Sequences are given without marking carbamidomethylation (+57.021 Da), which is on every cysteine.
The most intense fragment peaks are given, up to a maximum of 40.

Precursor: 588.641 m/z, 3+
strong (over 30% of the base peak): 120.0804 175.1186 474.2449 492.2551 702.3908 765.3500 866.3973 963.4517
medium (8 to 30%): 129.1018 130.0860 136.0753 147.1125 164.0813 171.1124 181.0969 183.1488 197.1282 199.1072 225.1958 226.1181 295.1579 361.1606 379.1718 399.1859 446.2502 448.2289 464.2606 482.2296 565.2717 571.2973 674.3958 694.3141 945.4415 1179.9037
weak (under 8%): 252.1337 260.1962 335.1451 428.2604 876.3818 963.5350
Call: (+26.02)-HGGTIPIVPTAEFQDR
Reliability: probable, 90%
Mods: an acetaldehyde adduct on the N-terminus
Calculated monoisotopic mass: 1762.9002 Da
Explained intensity: 80%
Bonds covered: 11 of 15
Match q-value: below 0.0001
Protein: Glutamate dehydrogenase 1, mitochondrial (GLUD1, P00367)
Location: 481-496
Species: Homo sapiens
Precursor neutral mass: 1762.901 Da
Stretches of unproven order: G2-T4, F13-D15
Assignments: 492.2551: b5, 963.4517: y8, 474.2449: b5-H2O, 702.3908: b7, 175.1186: y1, 866.3973: y7, 765.3500: y6, 120.0804: imm(F), 361.1606: b4-H2O, 674.3958: a7, 379.1718: b4, 565.2717: y4, 171.1124: PT-CO internal, 694.3141: y5, 464.2606: a5, 295.1579: b6++, 945.4415: y8-H2O, 181.0969: PT-H2O internal, 571.2973: b6-H2O, 199.1072: PT internal, 197.1282: VP internal, 164.0813: b1, 482.2296: y8++, 399.1859: PTAE internal

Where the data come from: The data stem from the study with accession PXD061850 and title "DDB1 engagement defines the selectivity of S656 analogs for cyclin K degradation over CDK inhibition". The sample under study is from Homo sapiens. The sample: strain: OCI-AML5; material: cells. Proteins were digested with trypsin. Instrument: Q Exactive HF (fragmentation by HCD).